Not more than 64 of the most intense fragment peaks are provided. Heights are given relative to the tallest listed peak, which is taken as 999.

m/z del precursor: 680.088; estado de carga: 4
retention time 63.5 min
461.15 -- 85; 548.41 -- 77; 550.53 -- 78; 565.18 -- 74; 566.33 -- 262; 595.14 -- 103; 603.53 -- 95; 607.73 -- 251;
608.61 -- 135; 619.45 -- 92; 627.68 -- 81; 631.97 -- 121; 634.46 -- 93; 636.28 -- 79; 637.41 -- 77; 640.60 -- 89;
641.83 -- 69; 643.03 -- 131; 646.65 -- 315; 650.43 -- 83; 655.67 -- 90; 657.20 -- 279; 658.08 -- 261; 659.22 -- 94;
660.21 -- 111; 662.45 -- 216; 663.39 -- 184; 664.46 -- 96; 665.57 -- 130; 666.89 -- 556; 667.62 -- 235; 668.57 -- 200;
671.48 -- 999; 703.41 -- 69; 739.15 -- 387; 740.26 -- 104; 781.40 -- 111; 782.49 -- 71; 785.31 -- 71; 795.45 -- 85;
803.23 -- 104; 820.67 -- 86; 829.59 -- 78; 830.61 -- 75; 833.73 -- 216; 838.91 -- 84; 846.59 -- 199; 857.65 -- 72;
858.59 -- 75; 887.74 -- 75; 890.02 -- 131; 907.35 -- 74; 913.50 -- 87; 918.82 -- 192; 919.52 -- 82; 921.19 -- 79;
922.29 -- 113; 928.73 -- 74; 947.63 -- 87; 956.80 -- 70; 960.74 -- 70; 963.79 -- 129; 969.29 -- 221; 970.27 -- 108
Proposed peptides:
1) TTM[Oxidation]FNGLTGSSQYVGNWPGVTVEKK, 99%
PTMs: oxidation on M3 | Calculated monoisotopic mass: 2716.3167 Da | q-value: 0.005
Peak assignments: 646.65 -> y18^3+, 703.41 -> y6, 739.15 -> y13^2+, 781.40 -> b7, 782.49 -> b7 iso1, 803.23 -> y14^2+, 846.59 -> y15^2+, 857.65 -> y8, 890.02 -> y16^2+, 969.29 -> y18^2+

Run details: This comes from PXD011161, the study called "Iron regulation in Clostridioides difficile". Origin (species): Clostridioides difficile 050-P50-2011. Peptides were generated by digestion with trypsin. Data were collected with CID fragmentation on LTQ Orbitrap Elite. Fragment masses are of low resolution, good to about 0.5 m/z.